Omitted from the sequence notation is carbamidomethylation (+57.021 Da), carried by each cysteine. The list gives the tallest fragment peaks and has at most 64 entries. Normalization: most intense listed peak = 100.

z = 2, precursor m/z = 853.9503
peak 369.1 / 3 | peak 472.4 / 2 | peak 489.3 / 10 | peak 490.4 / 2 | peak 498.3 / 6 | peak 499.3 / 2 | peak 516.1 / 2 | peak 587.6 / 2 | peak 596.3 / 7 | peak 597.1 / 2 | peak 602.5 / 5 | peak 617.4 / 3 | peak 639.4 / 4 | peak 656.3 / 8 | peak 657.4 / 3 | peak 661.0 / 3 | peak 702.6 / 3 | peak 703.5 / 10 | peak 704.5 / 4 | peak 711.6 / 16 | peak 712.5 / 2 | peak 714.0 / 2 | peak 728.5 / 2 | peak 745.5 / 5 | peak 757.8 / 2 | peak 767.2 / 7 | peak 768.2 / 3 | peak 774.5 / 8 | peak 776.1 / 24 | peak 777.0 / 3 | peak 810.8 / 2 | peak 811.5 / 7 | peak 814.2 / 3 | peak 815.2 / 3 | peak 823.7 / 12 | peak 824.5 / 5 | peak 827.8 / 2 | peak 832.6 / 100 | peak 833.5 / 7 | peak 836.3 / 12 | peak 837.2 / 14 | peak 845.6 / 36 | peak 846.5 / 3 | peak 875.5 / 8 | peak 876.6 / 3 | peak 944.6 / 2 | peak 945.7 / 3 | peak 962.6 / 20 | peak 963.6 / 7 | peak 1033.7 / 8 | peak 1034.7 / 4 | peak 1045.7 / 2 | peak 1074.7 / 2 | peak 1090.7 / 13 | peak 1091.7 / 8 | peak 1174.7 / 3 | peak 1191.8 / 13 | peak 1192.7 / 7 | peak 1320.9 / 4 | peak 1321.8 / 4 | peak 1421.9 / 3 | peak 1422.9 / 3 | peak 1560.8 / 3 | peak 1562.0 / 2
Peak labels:
  489.3 y4
  602.5 y5 +I
  703.5 y6 +T
  774.5 y7 +A
  875.5 y8 +T
  962.6 y9 +S
  1033.7 y10 +A
  1090.7 y11 +G
  1191.8 y12 +T
  596.3 y12 2+
  1320.9 y13 +E
  661.0 y13 2+
  1421.9 y14 +T
  711.6 y14 2+
  776.1 y15 2+ +E
  617.4 b5
  745.5 b7 +GA
  832.6 b8 +S
  1560.8 b15
  472.4 y4-NH3
  944.6 y9-H2O
  945.7 y9-NH3
  1174.7 y12-NH3
  369.1 b3-H2O
  498.3 b4-H2O
  656.3 b6-H2O
  490.4 y4 iso1
  657.4 b6-H2O iso1
  704.5 y6 iso1
  833.5 b8 iso1
  876.6 y8 iso1
  963.6 y9 iso1
  1034.7 y10 iso1
  1091.7 y11 iso1
  1192.7 y12 iso1
  1321.8 y13 iso1
  1422.9 y14 iso1
  1562.0 b15 iso1
Peptide call: (carb)-IETETGASTATISRVK, 0.85 or another sequence or form, 0.15
Modified residues: carbamylation on the N-terminus | Calculated monoisotopic mass: 1705.8846 Da | Matched intensity: 71% | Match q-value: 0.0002 | Observed mass: 1705.886 Da | Residues the ladder does not order: S13-V15

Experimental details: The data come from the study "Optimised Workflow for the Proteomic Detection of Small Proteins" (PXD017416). Sampled organism(s): Bacillus subtilis subsp. subtilis str. 168. Experimental condition: strain: 168 trp+; material: cells; extract: Lys-C digest; method: LTQ Orbitrap Elite, CID. Fragmentation: CID. Fragments were measured at unit resolution, so match them within 0.5 m/z.